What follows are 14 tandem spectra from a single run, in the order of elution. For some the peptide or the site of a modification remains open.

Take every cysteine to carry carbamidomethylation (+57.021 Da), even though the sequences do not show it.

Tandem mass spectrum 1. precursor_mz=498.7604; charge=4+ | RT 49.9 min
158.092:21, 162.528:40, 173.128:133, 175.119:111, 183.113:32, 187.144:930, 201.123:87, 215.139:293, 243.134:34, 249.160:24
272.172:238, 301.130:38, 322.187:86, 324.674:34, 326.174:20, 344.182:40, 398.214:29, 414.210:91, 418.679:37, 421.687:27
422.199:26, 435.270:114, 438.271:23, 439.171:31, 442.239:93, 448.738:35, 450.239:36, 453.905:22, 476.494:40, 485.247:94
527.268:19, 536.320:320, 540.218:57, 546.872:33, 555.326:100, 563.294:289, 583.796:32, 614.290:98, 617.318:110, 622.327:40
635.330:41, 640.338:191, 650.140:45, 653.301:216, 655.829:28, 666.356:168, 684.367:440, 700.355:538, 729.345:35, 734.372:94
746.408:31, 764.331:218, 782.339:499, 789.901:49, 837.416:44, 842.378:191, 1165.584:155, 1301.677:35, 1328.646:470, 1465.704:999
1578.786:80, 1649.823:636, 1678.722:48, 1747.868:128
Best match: AATVALHYLNTHHGSPFR
Confidence: 0.99
Explained intensity: 41%
Fragment assignments: 158.09 = y1-NH3; 175.12 = y1; 322.19 = y2; 414.21 = int LHY; 485.25 = int ALHY; 563.29 = y5; 617.32 = y16^3+; 655.83 = y11-H2O^2+; 700.36 = y6; 789.90 = y13^2+; 837.42 = y7; 1165.58 = y10; 1328.65 = y11; 1465.70 = y12; 1578.79 = y13; 1649.82 = y14

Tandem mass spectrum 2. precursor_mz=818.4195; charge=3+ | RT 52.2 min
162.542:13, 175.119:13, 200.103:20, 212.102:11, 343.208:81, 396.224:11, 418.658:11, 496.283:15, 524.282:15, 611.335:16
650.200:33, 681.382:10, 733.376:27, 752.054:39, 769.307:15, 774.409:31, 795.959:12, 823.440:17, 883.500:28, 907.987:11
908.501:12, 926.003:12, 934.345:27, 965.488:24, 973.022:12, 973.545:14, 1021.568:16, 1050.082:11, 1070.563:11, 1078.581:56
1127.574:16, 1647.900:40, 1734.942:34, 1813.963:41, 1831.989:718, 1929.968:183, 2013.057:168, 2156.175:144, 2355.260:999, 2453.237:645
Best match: AQGGPLPSGPKPFAARPTAAAS(+79.97)PAR
Confidence: 0.80
Alternative assignments: AQGGPLPSGPKPFAARPT(+79.97)AAASPAR (0.10)
Fragment assignments for the first candidate: 175.12 = y1; 200.10 = b2; 212.10 = int GGP; 343.21 = y3; 496.28 = a6; 524.28 = b6; 752.05 = y23^3+; 823.44 = y9-H3PO4; 965.49 = y19^2+; 1021.57 = y21-H3PO4^2+; 1050.08 = y22-H3PO4^2+; 1070.56 = y21^2+; 1078.58 = y23-H3PO4^2+; 1127.57 = y23^2+; 1647.90 = y17-H3PO4; 1734.94 = y18-H3PO4; 1831.99 = y19-H3PO4; 1929.97 = y19; 2013.06 = b22-H3PO4; 2156.18 = y23-H3PO4; 2453.24 = prec

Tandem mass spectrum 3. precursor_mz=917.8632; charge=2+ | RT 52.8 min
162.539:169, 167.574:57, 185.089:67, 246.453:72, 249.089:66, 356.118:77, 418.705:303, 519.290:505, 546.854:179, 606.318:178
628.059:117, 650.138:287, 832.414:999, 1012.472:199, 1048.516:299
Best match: TM(+15.99)SNEQES(+79.97)PESPFQK
Confidence: 0.65
Alternative assignments: TM(+15.99)S(+79.97)NEQESPESPFQK (0.20)
Fragment assignments for the first candidate: 249.09 = b2; 519.29 = y4; 606.32 = y5; 832.41 = y7

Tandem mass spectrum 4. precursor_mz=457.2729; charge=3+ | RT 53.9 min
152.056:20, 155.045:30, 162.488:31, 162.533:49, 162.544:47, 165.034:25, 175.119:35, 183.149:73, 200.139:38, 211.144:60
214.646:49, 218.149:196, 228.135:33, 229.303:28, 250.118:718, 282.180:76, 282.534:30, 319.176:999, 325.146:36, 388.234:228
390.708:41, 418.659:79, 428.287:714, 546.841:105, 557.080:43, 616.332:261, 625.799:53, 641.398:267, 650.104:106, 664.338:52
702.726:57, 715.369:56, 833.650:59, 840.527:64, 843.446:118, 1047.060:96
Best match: KASISELNVPIAK
Confidence: 0.99
Explained intensity: 32%
Fragment assignments: 200.14 = b2; 214.65 = y4^2+; 218.15 = y2; 282.18 = int PIA; 428.29 = y4; 616.33 = b6; 641.40 = y6

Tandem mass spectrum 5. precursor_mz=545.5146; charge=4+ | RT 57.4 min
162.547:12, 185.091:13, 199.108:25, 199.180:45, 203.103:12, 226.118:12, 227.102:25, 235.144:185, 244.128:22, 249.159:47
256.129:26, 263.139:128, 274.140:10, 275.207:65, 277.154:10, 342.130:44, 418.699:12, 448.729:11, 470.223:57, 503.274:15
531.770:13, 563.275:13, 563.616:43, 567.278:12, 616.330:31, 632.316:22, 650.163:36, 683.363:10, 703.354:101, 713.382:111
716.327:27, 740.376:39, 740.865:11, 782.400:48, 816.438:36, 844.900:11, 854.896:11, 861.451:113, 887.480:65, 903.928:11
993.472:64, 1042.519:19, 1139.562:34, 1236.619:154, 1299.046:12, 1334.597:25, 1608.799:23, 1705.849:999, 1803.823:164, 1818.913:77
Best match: VYLPEDKPPPYS(+79.97)PPEDKK
Confidence: 0.99
Explained intensity: 76%
Fragment assignments: 199.11 = int PE-CO; 227.10 = int PE; 235.14 = a2; 244.13 = int DK; 249.16 = int YL-CO; 263.14 = b2; 275.21 = y2; 277.15 = int YL; 342.13 = int PED; 470.22 = int PEDK; 567.28 = int PEDKP; 616.33 = y5; 713.38 = y6; 740.38 = y13-H3PO4^2+; 782.40 = y7-H3PO4; 903.93 = b16-H3PO4^2+; 1042.52 = y9-H3PO4; 1139.56 = y10-H3PO4; 1236.62 = y11-H3PO4; 1334.60 = y11; 1608.80 = y14-H3PO4; 1705.85 = y15-H3PO4; 1803.82 = y15; 1818.91 = y16-H3PO4

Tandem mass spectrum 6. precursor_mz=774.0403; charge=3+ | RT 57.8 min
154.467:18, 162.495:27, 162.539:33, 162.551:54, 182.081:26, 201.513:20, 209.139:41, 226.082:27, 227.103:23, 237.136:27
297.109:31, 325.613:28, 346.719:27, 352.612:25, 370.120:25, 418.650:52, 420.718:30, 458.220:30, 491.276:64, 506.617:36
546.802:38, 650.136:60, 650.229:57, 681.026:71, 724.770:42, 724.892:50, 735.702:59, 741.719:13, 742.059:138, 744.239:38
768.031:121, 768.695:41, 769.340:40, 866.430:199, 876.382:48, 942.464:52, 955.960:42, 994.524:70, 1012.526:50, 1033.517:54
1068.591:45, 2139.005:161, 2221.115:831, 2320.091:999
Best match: RPPAS(+79.97)PTRPNRPTDSSLLDY
Confidence: 0.90
Explained intensity: 46%
Fragment assignments: 182.08 = y1; 237.14 = b2-NH3; 297.11 = y2; 491.28 = b5-H3PO4; 768.03 = prec-H2O^3+; 769.34 = b7-H2O; 866.43 = y15^2+; 955.96 = b17^2+; 1012.53 = b18^2+; 1033.52 = y19-H3PO4^2+; 2139.01 = b19; 2320.09 = prec

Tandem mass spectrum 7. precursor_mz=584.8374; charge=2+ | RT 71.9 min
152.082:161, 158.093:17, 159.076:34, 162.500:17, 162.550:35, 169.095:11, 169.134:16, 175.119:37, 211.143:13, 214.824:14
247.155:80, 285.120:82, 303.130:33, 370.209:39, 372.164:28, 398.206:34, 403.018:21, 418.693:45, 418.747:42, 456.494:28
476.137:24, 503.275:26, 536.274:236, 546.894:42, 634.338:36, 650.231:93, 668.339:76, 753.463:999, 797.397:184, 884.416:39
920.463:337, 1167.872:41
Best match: SAGSIPLSPLAR
Confidence: 0.90
Explained intensity: 43%
Fragment assignments: 158.09 = y1-NH3; 159.08 = b2; 175.12 = y1; 211.14 = int IP; 285.12 = b4-H2O; 303.13 = b4; 398.21 = b5-H2O; 753.46 = y7

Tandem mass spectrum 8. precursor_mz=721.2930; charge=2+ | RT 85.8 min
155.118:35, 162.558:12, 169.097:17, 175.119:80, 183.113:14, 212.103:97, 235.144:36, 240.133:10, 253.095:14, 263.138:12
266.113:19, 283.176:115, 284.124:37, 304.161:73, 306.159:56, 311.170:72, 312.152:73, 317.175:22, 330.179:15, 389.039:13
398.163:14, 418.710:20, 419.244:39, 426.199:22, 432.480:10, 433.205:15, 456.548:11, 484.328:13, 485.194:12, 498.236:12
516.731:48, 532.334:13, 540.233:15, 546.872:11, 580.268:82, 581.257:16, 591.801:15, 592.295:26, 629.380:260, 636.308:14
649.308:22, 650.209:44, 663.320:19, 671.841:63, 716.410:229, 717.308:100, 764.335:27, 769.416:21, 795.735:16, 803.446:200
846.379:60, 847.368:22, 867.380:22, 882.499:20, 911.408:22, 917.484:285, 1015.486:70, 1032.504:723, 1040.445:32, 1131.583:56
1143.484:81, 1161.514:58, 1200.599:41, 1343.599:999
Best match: S(+79.97)IEWEHFEER
Confidence: 0.90
Explained intensity: 15%
Fragment assignments: 175.12 = y1; 183.11 = b2-H3PO4; 253.10 = a2; 304.16 = y2; 312.15 = b3-H3PO4; 433.21 = y3; 498.24 = b4-H3PO4; 516.73 = y7^2+; 580.27 = y4; 581.26 = y8^2+; 764.34 = b6-H3PO4; 846.38 = y6; 911.41 = b7-H3PO4; 1040.45 = b8-H3PO4; 1143.48 = y8-H2O; 1161.51 = y8

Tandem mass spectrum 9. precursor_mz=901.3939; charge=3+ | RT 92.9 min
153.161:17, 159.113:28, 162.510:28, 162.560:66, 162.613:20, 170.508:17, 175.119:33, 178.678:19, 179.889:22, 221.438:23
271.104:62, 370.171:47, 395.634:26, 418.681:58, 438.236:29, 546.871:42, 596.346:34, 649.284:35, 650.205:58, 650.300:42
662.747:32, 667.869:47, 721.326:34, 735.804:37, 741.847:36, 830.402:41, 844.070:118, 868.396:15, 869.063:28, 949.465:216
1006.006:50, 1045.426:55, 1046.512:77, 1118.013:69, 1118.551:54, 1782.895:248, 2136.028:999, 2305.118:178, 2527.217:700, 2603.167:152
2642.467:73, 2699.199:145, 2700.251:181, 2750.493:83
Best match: S(+79.97)NSVGS(+79.97)LDSTMEGSIISSPRPHQR
Confidence: 0.55
Alternative assignments: SNS(+79.97)VGS(+79.97)LDSTMEGSIISSPRPHQR (0.35)
Fragment assignments for the first candidate: 175.12 = y1; 271.10 = b3-H3PO4; 370.17 = b4-H3PO4; 667.87 = y12^2+; 949.47 = y17^2+; 1006.01 = y18^2+; 1118.01 = y20^2+; 1782.90 = y16

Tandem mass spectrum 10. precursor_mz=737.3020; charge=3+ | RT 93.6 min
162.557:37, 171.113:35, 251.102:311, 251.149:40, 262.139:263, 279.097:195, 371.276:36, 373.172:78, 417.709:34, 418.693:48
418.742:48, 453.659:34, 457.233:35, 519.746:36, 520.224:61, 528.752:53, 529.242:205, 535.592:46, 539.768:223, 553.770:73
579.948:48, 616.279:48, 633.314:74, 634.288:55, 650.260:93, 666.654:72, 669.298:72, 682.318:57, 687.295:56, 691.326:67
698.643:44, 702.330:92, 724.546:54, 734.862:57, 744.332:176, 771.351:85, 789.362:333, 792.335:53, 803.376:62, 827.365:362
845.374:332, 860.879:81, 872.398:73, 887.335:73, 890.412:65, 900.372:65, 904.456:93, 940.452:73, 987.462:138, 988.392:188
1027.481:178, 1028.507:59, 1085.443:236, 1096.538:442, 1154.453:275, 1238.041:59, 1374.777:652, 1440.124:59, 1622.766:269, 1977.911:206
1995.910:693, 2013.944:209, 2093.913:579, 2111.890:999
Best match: DYLHSAGTIS(+79.97)PTSS(+79.97)LEEDK
Confidence: 0.85
Alternative assignments: DYLHSAGTIS(+79.97)PTS(+79.97)SLEEDK (0.15)
Explained intensity: 41%
Fragment assignments for the first candidate: 251.10 = a2; 251.15 = int LH; 262.14 = y2; 279.10 = b2; 373.17 = y3-H2O; 520.22 = y4; 529.24 = b4; 616.28 = b5; 633.31 = y5; 634.29 = y11-H3PO4^2+; 669.30 = b6-H2O; 702.33 = y6-H3PO4; 744.33 = b7; 789.36 = y7-H3PO4; 792.34 = y15-H3PO4^2+; 827.37 = b8-H2O; 845.37 = b8; 860.88 = y16-H3PO4^2+; 887.34 = y7; 890.41 = y8-H3PO4; 940.45 = b9-H2O; 987.46 = y9-H3PO4; 988.39 = y8; 1027.48 = b10-H3PO4; 1085.44 = y9; 1154.45 = y10-H3PO4

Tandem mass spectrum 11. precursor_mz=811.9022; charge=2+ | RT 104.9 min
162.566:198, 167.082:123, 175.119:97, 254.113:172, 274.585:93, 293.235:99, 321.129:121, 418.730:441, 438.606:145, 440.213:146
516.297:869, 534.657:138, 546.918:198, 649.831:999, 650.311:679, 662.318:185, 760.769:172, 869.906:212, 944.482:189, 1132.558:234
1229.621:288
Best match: IIS(+79.97)PSTSNNIPLMR
Confidence: 0.90
Explained intensity: 46%
Fragment assignments: 175.12 = y1; 516.30 = y4; 649.83 = y12-H3PO4^2+; 944.48 = y8; 1132.56 = y10; 1229.62 = y11

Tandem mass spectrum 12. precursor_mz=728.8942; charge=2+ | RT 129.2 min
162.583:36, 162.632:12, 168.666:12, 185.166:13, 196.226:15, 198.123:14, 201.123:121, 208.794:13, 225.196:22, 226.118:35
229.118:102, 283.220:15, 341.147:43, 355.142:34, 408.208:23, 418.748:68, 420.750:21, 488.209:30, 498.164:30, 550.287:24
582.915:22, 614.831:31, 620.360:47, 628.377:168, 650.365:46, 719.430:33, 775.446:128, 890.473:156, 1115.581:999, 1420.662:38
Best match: DILPQDFPVIGSR
Confidence: 0.90
Explained intensity: 77%
Fragment assignments: 198.12 = int PQ-CO; 201.12 = a2; 226.12 = int PQ; 229.12 = b2; 341.15 = int PQD; 550.29 = b5-NH3; 614.83 = y11^2+; 628.38 = y6; 775.45 = y7; 890.47 = y8; 1115.58 = y10

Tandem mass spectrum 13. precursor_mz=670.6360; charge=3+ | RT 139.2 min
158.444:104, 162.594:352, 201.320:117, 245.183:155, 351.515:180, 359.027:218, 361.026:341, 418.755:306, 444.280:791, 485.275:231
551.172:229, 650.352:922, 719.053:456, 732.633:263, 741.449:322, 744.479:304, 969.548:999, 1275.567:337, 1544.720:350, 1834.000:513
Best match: S(+79.97)SSFGSSSSFPMSPIPSIK
Confidence: 0.10
Alternative assignments: SS(+79.97)SFGSSSSFPMSPIPSIK (0.10); SSS(+79.97)FGSSSSFPMSPIPSIK (0.10); SSSFGS(+79.97)SSSFPMSPIPSIK (0.10)
Fragment assignments for the first candidate: 444.28 = y4; 485.28 = y9^2+; 741.45 = y7; 969.55 = y9

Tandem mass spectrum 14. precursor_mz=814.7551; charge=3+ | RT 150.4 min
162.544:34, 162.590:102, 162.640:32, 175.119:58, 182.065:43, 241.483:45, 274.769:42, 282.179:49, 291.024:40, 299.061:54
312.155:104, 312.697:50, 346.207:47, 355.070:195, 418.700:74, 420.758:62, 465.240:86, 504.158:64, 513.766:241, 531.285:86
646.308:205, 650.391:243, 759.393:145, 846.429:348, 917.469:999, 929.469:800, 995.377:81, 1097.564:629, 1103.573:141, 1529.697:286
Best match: APIQELYNPALESVASLDDLQR
Confidence: 0.90
Explained intensity: 64%
Fragment assignments: 175.12 = y1; 282.18 = b3; 531.29 = y4; 646.31 = y5; 759.39 = y6; 846.43 = y7; 917.47 = y8; 929.47 = b8; 1097.56 = b10; 1103.57 = y10

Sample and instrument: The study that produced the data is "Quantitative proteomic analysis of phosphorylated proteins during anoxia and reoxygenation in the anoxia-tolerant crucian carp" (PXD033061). Taxon: Carassius carassius. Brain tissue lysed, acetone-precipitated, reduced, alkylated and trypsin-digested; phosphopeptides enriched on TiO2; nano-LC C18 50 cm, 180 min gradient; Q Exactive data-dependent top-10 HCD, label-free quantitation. Enzyme used for proteolysis: trypsin. Tandem mass spectra were obtained on Q Exactive.